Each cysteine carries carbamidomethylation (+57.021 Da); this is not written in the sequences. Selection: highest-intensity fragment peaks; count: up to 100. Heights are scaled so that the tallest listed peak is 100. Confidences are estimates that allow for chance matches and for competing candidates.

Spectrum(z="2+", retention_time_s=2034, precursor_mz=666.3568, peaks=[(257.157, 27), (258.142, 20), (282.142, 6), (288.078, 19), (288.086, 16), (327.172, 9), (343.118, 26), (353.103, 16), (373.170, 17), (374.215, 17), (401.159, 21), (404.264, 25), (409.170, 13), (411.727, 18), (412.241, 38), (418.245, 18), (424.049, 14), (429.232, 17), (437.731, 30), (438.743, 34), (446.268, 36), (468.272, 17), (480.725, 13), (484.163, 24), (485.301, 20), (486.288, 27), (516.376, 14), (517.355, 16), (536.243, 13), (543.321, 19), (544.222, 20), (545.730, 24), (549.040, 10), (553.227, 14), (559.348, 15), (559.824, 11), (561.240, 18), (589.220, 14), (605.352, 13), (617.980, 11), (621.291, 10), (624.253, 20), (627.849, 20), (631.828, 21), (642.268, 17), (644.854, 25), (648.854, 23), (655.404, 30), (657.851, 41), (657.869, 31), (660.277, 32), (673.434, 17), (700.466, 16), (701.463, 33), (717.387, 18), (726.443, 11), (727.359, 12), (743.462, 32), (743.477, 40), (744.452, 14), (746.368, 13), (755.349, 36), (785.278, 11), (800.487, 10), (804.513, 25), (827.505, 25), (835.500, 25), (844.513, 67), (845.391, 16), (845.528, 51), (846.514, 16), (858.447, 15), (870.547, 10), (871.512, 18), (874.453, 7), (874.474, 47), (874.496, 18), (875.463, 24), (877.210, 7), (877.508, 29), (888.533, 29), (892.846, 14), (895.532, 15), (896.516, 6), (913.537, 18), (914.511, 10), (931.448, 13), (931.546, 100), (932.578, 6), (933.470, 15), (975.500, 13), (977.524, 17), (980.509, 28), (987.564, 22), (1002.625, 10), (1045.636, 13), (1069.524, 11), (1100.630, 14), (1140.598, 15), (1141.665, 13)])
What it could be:
- GDDLSTAILK[Carbamyl]QK (prob. 90%)
PTMs: carbamylation on K10
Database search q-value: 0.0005
Fragment matches: y8 = 931.546, y7 = 844.513, precursor-NH3++ = 657.851, y6 = 743.477, y3 = 446.268, b8-H2O = 755.349, b7 = 660.277, y5-NH3 = 655.404, y2-H2O = 257.157, y7-NH3 = 827.505, b4 = 401.159, y2-NH3 = 258.142, b3 = 288.078, y8-H2O = 913.537, a4 = 373.170, b7-H2O = 642.268, y4 = 559.348, y10-H2O = 1141.665, y6-NH3 = 726.443, y8-NH3 = 914.511

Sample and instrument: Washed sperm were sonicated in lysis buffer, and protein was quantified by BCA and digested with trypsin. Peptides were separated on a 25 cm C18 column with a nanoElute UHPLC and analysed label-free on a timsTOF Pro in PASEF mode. Digestion protease: trypsin. For these measurements the instrument was timsTOF Pro.